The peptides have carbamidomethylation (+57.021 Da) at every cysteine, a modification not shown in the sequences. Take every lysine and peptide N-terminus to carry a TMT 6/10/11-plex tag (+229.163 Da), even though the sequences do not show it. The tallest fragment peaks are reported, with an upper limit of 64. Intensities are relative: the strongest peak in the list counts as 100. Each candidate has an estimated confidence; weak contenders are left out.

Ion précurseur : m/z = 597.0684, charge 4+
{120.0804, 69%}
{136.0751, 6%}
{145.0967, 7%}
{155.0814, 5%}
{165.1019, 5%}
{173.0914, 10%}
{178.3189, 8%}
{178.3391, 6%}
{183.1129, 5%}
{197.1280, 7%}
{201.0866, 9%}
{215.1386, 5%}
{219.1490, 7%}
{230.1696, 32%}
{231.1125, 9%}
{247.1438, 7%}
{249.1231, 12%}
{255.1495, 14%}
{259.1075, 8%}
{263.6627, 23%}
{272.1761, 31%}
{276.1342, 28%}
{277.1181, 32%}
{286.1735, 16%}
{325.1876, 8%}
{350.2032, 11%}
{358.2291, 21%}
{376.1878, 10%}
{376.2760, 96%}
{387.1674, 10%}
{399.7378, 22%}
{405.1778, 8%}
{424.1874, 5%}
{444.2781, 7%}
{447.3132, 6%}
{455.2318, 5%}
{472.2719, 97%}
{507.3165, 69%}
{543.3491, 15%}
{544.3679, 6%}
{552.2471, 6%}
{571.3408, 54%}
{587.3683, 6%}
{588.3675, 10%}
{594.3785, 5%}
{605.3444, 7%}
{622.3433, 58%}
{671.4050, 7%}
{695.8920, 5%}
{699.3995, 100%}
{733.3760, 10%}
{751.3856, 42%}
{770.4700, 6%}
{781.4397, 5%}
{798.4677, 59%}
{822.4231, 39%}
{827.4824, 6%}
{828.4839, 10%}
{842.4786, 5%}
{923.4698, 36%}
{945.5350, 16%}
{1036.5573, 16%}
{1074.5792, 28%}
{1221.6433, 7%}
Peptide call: QNVQVFEFQLTAEDMK (prob. 99%)
Modified residues: only the fixed ones | Elemental formula: C101[13C]8H171N23[15N]2O32S | Calculated monoisotopic mass: 2384.2452 Da | Error: -0.3 ppm | Cleavages seen: 15 of 15 | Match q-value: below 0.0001 | Residues whose order the peaks leave open: none
What each peak is: {"120.08": "Imm-F", "145.10": "int. TA-CO", "155.08": "int. TA-H2O", "173.09": "int. TA", "197.13": "int. LT-H2O", "201.09": "int. AE", "215.14": "int. LT", "219.15": "int. VF-CO", "230.17": "intact tag", "247.14": "int. VF", "249.12": "int. FE-CO", "259.11": "int. FE-H2O", "276.13": "int. FQ", "277.12": "int. FE", "358.23": "b(1)", "376.19": "int. VFE", "376.28": "y(1)", "387.17": "int. EFQ-H2O", "405.18": "int. EFQ", "424.19": "int. FEF", "444.28": "a(2)", "472.27": "b(2)", "507.32": "y(2)", "543.35": "a(3)", "552.25": "int. FEFQ", "571.34": "b(3)", "622.34": "y(3)", "671.41": "a(4)", "699.40": "b(4)", "733.38": "y(4)-H2O", "751.39": "y(4)", "770.47": "a(5)", "781.44": "b(5)-NH3", "798.47": "b(5)", "822.42": "y(5)", "923.47": "y(6)", "945.54": "b(6)", "1036.56": "y(7)", "1074.58": "b(7)", "1221.64": "b(8)"}

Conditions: The sample was prepared from Homo sapiens. Sample conditions: material: cultured cells. The proteins were cleaved with trypsin. Mass spectrometer Orbitrap Fusion Lumos, fragmentation HCD.